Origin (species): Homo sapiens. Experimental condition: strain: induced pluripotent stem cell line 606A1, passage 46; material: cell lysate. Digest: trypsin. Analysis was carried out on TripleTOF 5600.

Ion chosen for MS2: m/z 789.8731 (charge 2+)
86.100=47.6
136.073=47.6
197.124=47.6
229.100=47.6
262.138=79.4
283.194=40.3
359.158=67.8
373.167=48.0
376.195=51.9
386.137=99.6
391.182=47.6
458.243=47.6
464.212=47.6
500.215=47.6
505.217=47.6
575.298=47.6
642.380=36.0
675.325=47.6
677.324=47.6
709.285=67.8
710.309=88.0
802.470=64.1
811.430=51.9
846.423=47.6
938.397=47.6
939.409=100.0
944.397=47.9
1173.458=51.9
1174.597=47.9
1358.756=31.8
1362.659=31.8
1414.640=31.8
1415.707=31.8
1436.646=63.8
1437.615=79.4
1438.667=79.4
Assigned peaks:
- y(12), 1415.71
- b(4), 505.22
- b(7), 846.42
ID: YM(ox)PPEVLDESLNR, probability 0.85
Chemical formula: C68H107N17O24S
Theoretical neutral mass: 1577.7396 Da
Precursor error: -5.0 ppm
Bond coverage: 3 of 12
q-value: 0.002
Protein match: Bone morphogenetic protein receptor type-1B (BMPR1B, O00238)
Location: 377-389
Taxon: Homo sapiens
Neutral mass: 1577.732 Da
Residues whose order the peaks leave open: M2-P4, E5-L7, D8-R13